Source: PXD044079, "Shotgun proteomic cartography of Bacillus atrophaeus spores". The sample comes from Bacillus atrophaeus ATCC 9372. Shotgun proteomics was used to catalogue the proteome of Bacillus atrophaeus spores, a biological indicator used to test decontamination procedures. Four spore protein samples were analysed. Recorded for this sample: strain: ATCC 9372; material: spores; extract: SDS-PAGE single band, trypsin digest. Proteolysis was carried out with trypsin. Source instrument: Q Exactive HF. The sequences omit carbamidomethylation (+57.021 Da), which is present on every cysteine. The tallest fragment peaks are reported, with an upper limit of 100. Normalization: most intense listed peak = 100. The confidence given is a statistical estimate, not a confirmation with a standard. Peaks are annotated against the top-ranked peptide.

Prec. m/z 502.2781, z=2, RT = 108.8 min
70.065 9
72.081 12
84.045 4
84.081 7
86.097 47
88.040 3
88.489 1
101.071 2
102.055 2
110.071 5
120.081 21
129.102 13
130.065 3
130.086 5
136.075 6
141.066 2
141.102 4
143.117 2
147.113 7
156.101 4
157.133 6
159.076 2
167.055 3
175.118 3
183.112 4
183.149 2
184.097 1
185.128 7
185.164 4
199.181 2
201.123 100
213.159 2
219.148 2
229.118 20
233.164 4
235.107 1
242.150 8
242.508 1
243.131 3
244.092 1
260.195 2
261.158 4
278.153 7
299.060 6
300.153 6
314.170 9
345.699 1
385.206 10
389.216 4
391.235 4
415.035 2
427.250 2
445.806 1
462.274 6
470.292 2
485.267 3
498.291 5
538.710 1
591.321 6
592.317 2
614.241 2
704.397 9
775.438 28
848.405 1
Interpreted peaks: y1 +K (147.113); y2 +M (278.153); y3 +L (391.235); y4 +A (462.274); y5 +E (591.321); y6 +L (704.397); y7 +A (775.438); b2 +DI (229.118); b3 +A (300.153); y1-H2O (129.102); y1-NH3 (130.086); a1 (88.040); a2 (201.123); int(IA-CO) (157.133); int(IA) (185.128); int(ALE) (314.170); int(ALEA) (385.206); Imm-E-H2O (84.045); Imm-K-NH3 (84.081); Imm-L/I (86.097); Imm-E (102.055)
First choice: DIALEALMK
Probability correct: 99%
PTMs: none
Chemical formula: C44H78N10O14S
Monoisotopic mass: 1002.5420 Da
Explained intensity: 67%
Backbone bonds with an ion: 7 of 8
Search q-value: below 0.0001
Organism: Bacillus atrophaeus
Residues the ladder does not order: D1-I2